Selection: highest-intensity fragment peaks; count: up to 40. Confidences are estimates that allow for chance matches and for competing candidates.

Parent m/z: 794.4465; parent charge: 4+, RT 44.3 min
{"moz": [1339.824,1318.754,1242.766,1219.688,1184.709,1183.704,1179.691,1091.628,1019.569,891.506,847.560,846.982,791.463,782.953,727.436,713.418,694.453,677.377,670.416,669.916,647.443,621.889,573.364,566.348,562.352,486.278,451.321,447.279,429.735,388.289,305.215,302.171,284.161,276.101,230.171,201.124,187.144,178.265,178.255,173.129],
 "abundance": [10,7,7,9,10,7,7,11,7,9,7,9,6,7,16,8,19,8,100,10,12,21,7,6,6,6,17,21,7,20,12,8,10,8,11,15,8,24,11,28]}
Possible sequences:
1) TVTIK(+304.21)EDQVM(+15.99)QQNPPK(+304.21)FDK(+304.21) (confidence 99%)
PTMs: a TMTpro tag on K5, oxidation on M10, a TMTpro tag on K16 and a TMTpro tag on K19
Chemical formula: C122[13C]21H235N29[15N]6O42S
Matched intensity: 71%
Bond coverage: 14 of 18
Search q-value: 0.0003
Source protein: Myosin-6 (Myh6, Q02566)
Position in protein: 68-86
Precursor neutral mass: 3173.757 Da
Order not shown by the fragments: T1-V2, I4-K5, E6-D7, M10-Q11
Fragment matches:
m/z 451.32: y1+
m/z 566.35: y2+
m/z 713.42: y3+
m/z 573.36: y4++
m/z 1242.77: y5+
m/z 621.89: y5++
m/z 1339.82: y6+
m/z 670.42: y6++
m/z 447.28: y6+++
m/z 727.44: y7++
m/z 791.46: y8++
m/z 201.12: b2+
m/z 302.17: b3+
m/z 847.56: b5+
m/z 1091.63: b7+
m/z 1219.69: b8+
m/z 1318.75: b9+
m/z 782.95: y8-NH3++
m/z 846.98: y9-NH3++
m/z 284.16: b3-H2O+
m/z 173.13: a2+
m/z 276.10: int(M(+15.99)Q)
m/z 562.35: int(K(+304.21)E)
m/z 647.44: int(TIK(+304.21))
m/z 677.38: int(K(+304.21)ED)
m/z 305.22: intact tag

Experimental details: The sample under study is from Mus musculus. The sample: material: heart. The proteins had been digested by trypsin. Mass spectrometer: Orbitrap Fusion Lumos. Fragmentation method: HCD.